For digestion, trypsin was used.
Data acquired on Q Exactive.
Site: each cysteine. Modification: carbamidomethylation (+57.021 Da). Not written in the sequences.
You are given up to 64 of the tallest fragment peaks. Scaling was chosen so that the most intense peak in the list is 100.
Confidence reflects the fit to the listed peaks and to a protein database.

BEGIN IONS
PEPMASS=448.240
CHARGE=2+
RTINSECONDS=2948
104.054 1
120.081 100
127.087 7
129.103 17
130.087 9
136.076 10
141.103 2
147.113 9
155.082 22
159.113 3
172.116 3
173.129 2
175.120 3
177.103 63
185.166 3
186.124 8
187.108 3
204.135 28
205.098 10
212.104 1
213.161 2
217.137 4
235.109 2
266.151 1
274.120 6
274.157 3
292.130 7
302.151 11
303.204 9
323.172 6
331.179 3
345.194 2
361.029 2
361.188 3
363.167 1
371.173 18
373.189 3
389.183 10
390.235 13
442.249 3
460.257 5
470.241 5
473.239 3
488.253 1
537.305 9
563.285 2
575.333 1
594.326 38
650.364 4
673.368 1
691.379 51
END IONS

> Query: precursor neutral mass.
894.465 Da, where the mass equals 2 times (m/z − 1.00728).

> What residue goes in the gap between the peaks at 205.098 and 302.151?
The gap comes to 97.053. The residue that fits is proline (P), residue mass 97.053.

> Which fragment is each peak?
* 120.081 = immonium F
* 127.087 = internal-PG-CO
* 129.103 = y1-H2O+
* 130.087 = y1-NH3+
* 147.113 = y1+
* 155.082 = internal-PG
* 177.103 = a2+
* 186.124 = y2-H2O+
* 187.108 = y2-NH3+
* 204.135 = y2+
* 205.098 = b2+
* 235.109 = internal-FS
* 274.120 = internal-GFS-H2O
* 274.157 = a3+
* 292.130 = internal-GFS
* 302.151 = b3+
* 303.204 = y3+
* 389.183 = internal-PGFS
* 390.235 = y4+
* 488.253 = internal-PGFSV
* 537.305 = y5+
* 594.326 = y6+
* 673.368 = y7-H2O+
* 691.379 = y7+

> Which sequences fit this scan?
1. GFPGFSVGK | 0.99

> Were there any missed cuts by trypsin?
No missed cleavages.